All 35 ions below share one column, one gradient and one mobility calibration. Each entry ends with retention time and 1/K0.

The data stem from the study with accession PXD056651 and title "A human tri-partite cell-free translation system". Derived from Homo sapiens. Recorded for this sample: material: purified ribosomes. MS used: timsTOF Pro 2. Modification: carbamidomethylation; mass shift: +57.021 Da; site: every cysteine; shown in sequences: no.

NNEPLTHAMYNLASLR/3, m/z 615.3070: 74.9 min, 1/K0 0.832
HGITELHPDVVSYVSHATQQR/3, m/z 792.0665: 61.4 min, 1/K0 1.023
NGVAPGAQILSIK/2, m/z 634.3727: 68.0 min, 1/K0 0.973
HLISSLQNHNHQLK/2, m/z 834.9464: 21.0 min, 1/K0 1.090
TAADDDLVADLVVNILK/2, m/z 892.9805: 105.7 min, 1/K0 1.111
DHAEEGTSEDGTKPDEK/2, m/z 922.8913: 9.0 min, 1/K0 1.093
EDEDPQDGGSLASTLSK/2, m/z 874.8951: 48.6 min, 1/K0 1.063
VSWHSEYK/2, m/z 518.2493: 20.9 min, 1/K0 0.859
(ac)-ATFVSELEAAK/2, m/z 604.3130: 99.3 min, 1/K0 0.910
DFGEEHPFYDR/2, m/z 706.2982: 47.4 min, 1/K0 0.980
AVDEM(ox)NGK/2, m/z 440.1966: 7.9 min, 1/K0 0.740
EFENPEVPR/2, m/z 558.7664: 39.6 min, 1/K0 0.864
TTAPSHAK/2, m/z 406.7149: 2.7 min, 1/K0 0.749
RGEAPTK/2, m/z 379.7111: 2.0 min, 1/K0 0.726
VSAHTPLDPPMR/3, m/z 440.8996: 39.5 min, 1/K0 0.769
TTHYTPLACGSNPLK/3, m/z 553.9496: 44.0 min, 1/K0 0.885
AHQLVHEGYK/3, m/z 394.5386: 10.7 min, 1/K0 0.724
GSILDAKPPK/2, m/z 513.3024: 31.8 min, 1/K0 0.862
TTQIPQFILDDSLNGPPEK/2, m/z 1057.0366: 92.4 min, 1/K0 1.198
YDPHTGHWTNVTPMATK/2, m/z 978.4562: 43.1 min, 1/K0 1.142
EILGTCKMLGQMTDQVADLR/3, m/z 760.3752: 48.0 min, 1/K0 0.928
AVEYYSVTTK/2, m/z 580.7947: 37.1 min, 1/K0 0.914
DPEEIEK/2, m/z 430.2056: 15.6 min, 1/K0 0.772
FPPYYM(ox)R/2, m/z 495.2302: 44.0 min, 1/K0 0.813
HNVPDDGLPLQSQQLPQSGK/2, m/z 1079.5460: 54.6 min, 1/K0 1.174
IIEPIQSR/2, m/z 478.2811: 37.0 min, 1/K0 0.769
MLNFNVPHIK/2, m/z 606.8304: 67.3 min, 1/K0 0.947
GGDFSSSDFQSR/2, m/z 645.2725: 33.5 min, 1/K0 0.930
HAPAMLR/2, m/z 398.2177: 15.1 min, 1/K0 0.797
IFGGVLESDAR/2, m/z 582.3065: 60.3 min, 1/K0 0.897
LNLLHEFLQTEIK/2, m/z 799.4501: 91.1 min, 1/K0 1.095
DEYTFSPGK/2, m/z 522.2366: 38.4 min, 1/K0 0.836
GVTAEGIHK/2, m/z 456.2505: 12.6 min, 1/K0 0.798
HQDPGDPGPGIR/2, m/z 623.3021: 17.4 min, 1/K0 0.902
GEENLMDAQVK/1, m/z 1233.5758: 39.6 min, 1/K0 1.542